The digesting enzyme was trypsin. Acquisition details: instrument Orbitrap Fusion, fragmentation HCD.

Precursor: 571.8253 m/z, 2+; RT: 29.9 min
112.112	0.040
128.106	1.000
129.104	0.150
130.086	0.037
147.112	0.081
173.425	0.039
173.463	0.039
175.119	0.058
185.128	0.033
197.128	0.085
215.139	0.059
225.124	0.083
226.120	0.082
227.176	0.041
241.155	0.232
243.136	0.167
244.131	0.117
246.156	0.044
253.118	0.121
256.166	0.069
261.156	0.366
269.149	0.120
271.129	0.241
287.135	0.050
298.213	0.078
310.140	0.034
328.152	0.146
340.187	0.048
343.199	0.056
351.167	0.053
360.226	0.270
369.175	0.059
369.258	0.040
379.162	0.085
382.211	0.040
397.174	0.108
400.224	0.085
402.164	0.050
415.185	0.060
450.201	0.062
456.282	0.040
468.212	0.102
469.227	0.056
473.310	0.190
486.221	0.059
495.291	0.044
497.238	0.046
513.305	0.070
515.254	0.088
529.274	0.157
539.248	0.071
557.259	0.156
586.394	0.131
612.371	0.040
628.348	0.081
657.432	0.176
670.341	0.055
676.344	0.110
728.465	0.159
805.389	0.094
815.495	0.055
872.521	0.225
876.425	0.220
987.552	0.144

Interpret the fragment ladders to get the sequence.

From precursor m/z 571.8253 and charge 2+, the neutral mass comes to 1141.636 Da.

Take water plus a proton (19.018) as the start and read the y series from the C-terminus:
y1 147.112: +128.094 = K
y2 261.156: +114.044 = N
y3 360.226: +99.070 = V
y4 473.310: +113.084 = L/I
y5 586.394: +113.084 = L/I
y6 657.432: +71.038 = A
y7 728.465: +71.033 = A
y8 815.495: +87.030 = S
y9 872.521: +57.026 = G
y10 987.552: +115.031 = D
Subtracting the last y ion from MH+: 155.09 = L/I with the terminal +42.01

The b series goes from the N-terminus, and its starting value is a proton (1.007):
b 271.129: +270.122 = a gap, left open
b 328.152: +57.023 = G
b 415.185: +87.033 = S
b 486.221: +71.036 = A
b 557.259: +71.038 = A
b 670.341: +113.082 = L/I

The match is the peptide (ac)-LDGSAALLVNK. Its calculated mass is 1141.634 Da. The masses do not tell L from I, so that choice is not read from the ladders.

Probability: 90%
Ions assigned: a1 = 128.11 | y1-H2O = 129.10 | y1-NH3 = 130.09 | y1 = 147.11 | internal AL = 185.13 | internal LL = 227.18 | a2 = 243.14 | y2-NH3 = 244.13 | b2-H2O = 253.12 | internal AAL = 256.17 | y2 = 261.16 | b2 = 271.13 | internal GSAA = 287.14 | internal ALL = 298.21 | b3-H2O = 310.14 | b3 = 328.15 | y3-NH3 = 343.20 | y3 = 360.23 | b4-H2O = 397.17 | b4 = 415.19 | y4-NH3 = 456.28 | b5-H2O = 468.21 | y4 = 473.31 | b5 = 486.22 | b6-H2O = 539.25 | b6 = 557.26 | y5 = 586.39 | y6 = 657.43 | b7 = 670.34 | y7 = 728.47 | y8 = 815.50 | y9 = 872.52 | y10 = 987.55